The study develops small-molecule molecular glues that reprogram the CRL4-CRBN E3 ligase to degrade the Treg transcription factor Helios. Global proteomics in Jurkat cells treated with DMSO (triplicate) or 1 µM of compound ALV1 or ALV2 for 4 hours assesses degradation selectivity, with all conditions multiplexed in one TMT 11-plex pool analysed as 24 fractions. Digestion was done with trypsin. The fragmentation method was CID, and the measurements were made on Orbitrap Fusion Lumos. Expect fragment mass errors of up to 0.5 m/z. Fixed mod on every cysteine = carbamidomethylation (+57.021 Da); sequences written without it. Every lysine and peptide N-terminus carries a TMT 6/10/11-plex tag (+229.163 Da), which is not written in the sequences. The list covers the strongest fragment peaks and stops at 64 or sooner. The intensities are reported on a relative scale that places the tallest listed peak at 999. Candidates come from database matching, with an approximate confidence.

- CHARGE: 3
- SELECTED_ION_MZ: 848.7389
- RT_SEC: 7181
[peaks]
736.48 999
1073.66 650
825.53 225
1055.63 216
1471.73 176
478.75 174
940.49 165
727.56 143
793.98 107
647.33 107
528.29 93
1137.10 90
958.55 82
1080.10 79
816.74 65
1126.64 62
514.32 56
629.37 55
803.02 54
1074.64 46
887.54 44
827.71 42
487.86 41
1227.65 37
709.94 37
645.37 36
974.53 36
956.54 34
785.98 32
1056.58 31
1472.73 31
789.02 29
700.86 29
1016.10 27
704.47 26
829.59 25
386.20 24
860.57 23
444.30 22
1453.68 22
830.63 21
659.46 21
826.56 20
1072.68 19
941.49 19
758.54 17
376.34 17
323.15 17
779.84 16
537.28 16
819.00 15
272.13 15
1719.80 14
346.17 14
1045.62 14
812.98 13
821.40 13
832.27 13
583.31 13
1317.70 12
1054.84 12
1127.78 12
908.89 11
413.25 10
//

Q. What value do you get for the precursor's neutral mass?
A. 2543.195 Da [(m/z − 1.00728) × 3].

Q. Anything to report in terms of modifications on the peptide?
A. Yes, record oxidation on M9.

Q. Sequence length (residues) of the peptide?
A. It contains 19 residues.

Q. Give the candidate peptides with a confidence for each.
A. HYDLESVPM(ox)TWDPVDQNPR
Confidence: 0.99
Other possibilities: none close

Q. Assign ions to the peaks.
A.
ion	m/z
y12^2	736.48
b7	1073.66
y7	825.53
b7-18	1055.63
y12	1471.73
b6-18^2	478.75
y8	940.49
y12-18^2	727.56
b11-18^2	793.98
b7-18^2	528.29
b17^2	1137.10
b14^2	958.55
b16^2	1080.10
y9	1126.64
y4	514.32
y5	629.37
b11^2	803.02
b7 13C	1074.64
b5	887.54
b6^2	487.86
y10	1227.65
b10^2	709.94
b3	645.37
b6	974.53
b6-18	956.54
y13^2	785.98
b7-18 13C	1056.58
y12 13C	1472.73
b10-18^2	700.86
b15^2	1016.10
y14^2	829.59
y3	386.20
b12^2	860.57
b5^2	444.30
y12-18	1453.68
b9^2	659.46
y7 13C	826.56
y8 13C	941.49
b12	1719.80
b9	1317.70
y9 13C	1127.78

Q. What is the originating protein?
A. Helicase MOV-10 (MOV10, Q9HCE1), residues 357 to 375.

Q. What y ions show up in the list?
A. y3, y4, y5, y7, y8, y9, y10, y12, y13 and y14.

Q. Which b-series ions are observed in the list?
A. b3, b5, b6, b7, b9, b10, b11, b12, b14, b15, b16 and b17.